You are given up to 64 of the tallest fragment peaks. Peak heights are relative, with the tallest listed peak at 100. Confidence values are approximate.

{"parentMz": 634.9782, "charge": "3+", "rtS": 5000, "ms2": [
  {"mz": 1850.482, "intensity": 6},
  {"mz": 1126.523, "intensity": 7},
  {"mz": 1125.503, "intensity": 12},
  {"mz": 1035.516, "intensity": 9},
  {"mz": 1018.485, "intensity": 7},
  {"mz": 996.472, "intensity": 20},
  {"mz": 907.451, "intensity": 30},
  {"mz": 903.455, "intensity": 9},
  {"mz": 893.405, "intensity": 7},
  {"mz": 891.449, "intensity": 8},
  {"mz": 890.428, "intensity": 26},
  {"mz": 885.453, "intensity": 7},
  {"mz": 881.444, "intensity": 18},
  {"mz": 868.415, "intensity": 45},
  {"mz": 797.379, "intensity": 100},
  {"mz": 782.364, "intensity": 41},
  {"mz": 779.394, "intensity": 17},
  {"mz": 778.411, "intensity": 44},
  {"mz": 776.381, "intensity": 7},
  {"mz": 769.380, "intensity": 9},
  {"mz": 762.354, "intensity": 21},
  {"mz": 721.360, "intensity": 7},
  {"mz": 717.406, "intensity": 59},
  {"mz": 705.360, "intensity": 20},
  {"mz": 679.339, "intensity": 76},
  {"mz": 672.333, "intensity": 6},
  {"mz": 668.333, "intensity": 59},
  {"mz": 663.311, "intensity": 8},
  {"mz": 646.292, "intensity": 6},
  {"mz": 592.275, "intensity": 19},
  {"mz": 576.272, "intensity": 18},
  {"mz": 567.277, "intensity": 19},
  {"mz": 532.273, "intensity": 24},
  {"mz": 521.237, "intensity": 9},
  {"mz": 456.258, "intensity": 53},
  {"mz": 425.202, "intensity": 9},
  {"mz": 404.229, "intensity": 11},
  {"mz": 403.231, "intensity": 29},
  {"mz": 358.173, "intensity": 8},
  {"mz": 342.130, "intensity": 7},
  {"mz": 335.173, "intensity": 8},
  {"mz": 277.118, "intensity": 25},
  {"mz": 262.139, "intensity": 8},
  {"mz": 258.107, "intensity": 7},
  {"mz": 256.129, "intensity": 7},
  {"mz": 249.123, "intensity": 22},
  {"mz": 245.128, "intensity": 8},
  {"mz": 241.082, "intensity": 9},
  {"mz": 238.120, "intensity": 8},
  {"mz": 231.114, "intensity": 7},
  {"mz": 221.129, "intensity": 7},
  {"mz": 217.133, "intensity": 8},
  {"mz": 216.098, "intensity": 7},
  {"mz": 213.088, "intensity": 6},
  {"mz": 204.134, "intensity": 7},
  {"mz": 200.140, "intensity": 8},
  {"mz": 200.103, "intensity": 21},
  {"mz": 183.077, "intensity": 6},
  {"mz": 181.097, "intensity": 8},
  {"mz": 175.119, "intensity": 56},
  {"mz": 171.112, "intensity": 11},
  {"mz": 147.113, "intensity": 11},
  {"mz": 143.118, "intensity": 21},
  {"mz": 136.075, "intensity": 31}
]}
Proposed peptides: {"[Carbamidomethyl]-RIEPDEAQEVFELDR": "weak", "RIE[Carbamidomethyl]PDEAQEVFELDR": "very weak"}
Neutral mass: 1901.913 Da
Peaks accounted for, taking the likeliest candidate:
ion	m/z
y1	175.119
y3	403.231
y4	532.273
y5	679.339
y6	778.411
y7	907.451
y8	1035.516
b3	456.258
b5	668.333
b6	797.379
b7	868.415
b8	996.472
b9	1125.503
y7-NH3	890.428
y8-NH3	1018.485
a6	769.380
int(AQ)	200.103
int(PD)	213.088
int(FE-CO)	249.123
int(QE)	258.107
int(FE)	277.118
int(EPD)	342.130
y3 13C	404.229
b9 13C	1126.523

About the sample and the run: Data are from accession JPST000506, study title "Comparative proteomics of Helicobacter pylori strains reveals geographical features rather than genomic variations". Sample conditions: organism: Helicobacter pylori. For digestion, trypsin was used.